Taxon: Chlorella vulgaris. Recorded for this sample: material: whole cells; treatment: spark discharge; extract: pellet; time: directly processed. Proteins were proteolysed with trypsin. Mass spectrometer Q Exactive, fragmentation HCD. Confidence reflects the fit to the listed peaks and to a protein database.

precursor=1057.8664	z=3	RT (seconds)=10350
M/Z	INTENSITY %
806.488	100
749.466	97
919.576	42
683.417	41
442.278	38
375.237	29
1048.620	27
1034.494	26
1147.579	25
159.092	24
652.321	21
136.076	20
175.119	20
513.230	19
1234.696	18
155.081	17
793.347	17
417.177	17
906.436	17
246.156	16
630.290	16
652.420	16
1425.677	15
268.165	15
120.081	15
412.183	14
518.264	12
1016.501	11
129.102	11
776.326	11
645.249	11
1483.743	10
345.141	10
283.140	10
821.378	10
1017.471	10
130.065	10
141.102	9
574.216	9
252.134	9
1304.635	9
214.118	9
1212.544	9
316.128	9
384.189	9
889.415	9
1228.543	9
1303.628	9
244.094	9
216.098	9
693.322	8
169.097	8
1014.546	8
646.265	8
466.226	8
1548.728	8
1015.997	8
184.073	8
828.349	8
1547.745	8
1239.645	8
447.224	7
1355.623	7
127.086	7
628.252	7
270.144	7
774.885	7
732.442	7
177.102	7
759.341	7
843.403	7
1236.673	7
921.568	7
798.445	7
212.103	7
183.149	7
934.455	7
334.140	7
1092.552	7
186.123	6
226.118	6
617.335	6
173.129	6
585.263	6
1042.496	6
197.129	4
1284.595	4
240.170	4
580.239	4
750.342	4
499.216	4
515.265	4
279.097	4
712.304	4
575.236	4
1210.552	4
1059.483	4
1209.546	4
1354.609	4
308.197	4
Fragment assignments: y(8) 806.488 | y(7) 749.466 | y(9) 919.576 | y(4) 442.278 | y(7)²⁺ 375.237 | y(10) 1048.620 | b(9) 1034.494 | b(10) 1147.579 | imm. W 159.092 | imm. Y 136.076 | y(1) 175.119 | internal PATNE 513.230 | y(11) 1234.696 | internal GP 155.081 | b(7) 793.347 | internal PGFD 417.177 | b(8) 906.436 | y(2) 246.156 | b(6) 630.290 | y(6) 652.420 | b(12) 1425.677 | internal LGP 268.165 | imm. F 120.081 | a(1) 129.102 | internal TNE 345.141 | b(9)-NH3 1017.471 | internal PA-CO 141.102 | internal GPP 252.134 | b(2) 214.118 | internal EW 316.128 | internal PATN 384.189 | internal NE 244.094 | internal TN 216.098 | internal PGFDYL 693.322 | internal PA 169.097 | internal GP-CO 127.086 | internal PAT 270.144 | y(7)-NH3 732.442 | internal GPG 212.103 | a(2) 186.123 | internal PV 197.129 | internal PGFDY 580.239 | b(5) 515.265 | internal DY 279.097 | internal PPL 308.197
Candidate peptides:
#1 (cam)-VGPGFDYLQIYDPATNEWELGPPLPVAR, 0.60
Observed mass: 3170.577 Da